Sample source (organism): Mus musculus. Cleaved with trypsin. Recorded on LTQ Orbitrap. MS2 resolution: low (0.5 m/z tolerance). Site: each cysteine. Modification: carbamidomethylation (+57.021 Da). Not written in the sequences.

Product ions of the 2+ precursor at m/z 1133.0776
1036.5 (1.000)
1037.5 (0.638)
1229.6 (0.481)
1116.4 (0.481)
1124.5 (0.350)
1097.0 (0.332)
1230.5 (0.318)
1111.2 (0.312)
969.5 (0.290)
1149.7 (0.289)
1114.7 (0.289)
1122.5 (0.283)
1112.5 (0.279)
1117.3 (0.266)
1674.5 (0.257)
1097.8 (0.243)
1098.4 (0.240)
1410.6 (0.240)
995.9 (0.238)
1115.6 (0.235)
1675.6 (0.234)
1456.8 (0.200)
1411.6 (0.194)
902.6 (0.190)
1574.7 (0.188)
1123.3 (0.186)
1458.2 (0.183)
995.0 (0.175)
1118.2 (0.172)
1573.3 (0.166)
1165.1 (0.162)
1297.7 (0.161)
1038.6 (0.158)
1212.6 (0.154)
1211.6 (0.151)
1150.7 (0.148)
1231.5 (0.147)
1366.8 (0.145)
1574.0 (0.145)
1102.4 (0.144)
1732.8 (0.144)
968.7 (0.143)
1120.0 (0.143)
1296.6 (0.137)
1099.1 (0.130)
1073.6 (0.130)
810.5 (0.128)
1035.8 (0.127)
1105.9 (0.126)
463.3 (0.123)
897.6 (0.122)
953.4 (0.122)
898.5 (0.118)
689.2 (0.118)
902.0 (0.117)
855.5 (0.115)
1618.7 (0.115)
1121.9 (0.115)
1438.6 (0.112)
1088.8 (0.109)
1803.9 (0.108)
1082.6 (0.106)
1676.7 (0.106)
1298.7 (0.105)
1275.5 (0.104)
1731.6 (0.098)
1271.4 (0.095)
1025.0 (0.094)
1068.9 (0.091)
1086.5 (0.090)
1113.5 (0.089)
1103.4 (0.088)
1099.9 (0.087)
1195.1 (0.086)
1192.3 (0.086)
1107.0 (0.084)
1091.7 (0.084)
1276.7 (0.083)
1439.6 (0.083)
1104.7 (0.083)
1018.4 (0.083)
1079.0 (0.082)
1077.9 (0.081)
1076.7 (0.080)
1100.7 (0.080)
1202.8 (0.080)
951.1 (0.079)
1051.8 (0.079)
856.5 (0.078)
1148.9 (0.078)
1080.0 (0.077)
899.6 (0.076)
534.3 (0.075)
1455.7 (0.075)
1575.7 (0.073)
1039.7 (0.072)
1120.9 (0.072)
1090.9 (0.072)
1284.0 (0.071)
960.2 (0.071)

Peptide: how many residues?
19 residues long.

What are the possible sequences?
LYGEKTYNFLPEYLASTQK [very strong]

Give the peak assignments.
1036.5 is y(9)+, 1037.5 is y(9)+ isotope, 1229.6 is b(10)+, 1116.4 is b(9)+, 1230.5 is b(10)+ isotope, 969.5 is b(8)+, 1149.7 is y(10)+, 1117.3 is b(9)+ isotope, 1098.4 is b(9)-H2O+, 1410.6 is y(12)+, 1411.6 is y(12)+ isotope, 995.0 is y(17)++, 1212.6 is b(10)-NH3+, 1211.6 is b(10)-H2O+, 1150.7 is y(10)+ isotope, 1296.6 is y(11)+, 810.5 is y(7)+, 463.3 is y(4)+ or b(4)+, 902.0 is y(15)++ or b(15)++, 855.5 is b(7)+, 1618.7 is b(13)+, 1438.6 is b(12)-NH3+, 1731.6 is b(14)+, 1439.6 is b(12)-NH3+ isotope, 1018.4 is y(9)-H2O+, 1076.7 is y(18)++, 856.5 is b(7)+ isotope, 534.3 is y(5)+, 1455.7 is b(12)+

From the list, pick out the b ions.
b7, b8, b9, b10, b12, b13 and b14.

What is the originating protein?
Leukocyte elastase inhibitor A (Serpinb1a, Q9D154), residues 92 to 110.